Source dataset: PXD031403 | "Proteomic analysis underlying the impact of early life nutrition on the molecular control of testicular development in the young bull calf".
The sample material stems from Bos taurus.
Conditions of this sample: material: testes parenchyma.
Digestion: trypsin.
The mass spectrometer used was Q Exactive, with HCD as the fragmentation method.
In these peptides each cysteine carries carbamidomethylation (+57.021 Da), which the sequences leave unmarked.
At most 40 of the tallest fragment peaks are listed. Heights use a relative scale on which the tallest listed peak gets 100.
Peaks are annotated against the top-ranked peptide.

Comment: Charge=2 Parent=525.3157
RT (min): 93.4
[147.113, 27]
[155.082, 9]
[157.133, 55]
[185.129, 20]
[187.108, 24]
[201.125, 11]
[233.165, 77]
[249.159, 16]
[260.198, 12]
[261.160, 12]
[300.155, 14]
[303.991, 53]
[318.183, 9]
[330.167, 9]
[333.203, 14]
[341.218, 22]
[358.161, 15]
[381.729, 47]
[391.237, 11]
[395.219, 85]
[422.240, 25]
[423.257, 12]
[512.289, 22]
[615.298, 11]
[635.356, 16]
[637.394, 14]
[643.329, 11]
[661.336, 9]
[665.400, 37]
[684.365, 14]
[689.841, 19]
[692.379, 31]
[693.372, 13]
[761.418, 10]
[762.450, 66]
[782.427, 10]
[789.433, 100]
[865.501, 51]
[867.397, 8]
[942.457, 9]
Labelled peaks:
m/z 147.11: y_1
m/z 260.20: y_2
m/z 423.26: y_3
m/z 637.39: y_5
m/z 865.50: y_7
m/z 185.13: b_2
m/z 300.16: b_3
m/z 157.13: a_2
Match: ALDLTLYLK [99%]
PTMs: none
Molecular formula: C50H84N10O14
Calculated monoisotopic mass: 1048.6168 Da
Error: -0.0 ppm
Share of listed intensity explained: 20%
Bond coverage: 6 of 8
Species: Bos taurus
Neutral mass: 1048.617 Da
Residues whose order the peaks leave open: A1-L2, T5-L6
Looks chimeric with: FLPGPLFMK, 2+, precursor 525.30. Ions: b_2 261.16, b_5 512.29, y_5 635.36, y_6 692.38, y_7 789.43